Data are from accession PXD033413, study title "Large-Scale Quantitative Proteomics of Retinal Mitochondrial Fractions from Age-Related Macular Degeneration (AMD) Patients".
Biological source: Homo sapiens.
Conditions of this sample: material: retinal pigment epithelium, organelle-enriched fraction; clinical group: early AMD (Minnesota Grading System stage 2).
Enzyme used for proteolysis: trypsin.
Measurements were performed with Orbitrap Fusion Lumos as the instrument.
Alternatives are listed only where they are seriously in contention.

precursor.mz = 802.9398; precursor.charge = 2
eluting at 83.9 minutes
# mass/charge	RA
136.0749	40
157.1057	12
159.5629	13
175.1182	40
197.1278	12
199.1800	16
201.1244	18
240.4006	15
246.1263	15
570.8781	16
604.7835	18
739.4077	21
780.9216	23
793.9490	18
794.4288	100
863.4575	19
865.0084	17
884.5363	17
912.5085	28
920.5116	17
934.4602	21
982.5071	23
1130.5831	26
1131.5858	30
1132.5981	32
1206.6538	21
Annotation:
precursor-NH3²⁺ 794.4288
Imm-Y 136.0749
y1 175.1182
b8 912.5085
y10 1206.6538
y7 863.4575
precursor-H2O²⁺ 793.9490
Shortlist:
* RIEELTGLLNQYR (confidence 0.90)
Molecular formula: C70H117N21O22
Theoretical neutral mass: 1603.8682 Da
Source protein: Liprin-beta-2 (PPFIBP2, Q8ND30)
Species: Homo sapiens
Observed mass: 1603.865 Da
Stretches of unproven order: R1-E3, E4-T6, G7-L8, L9-Y12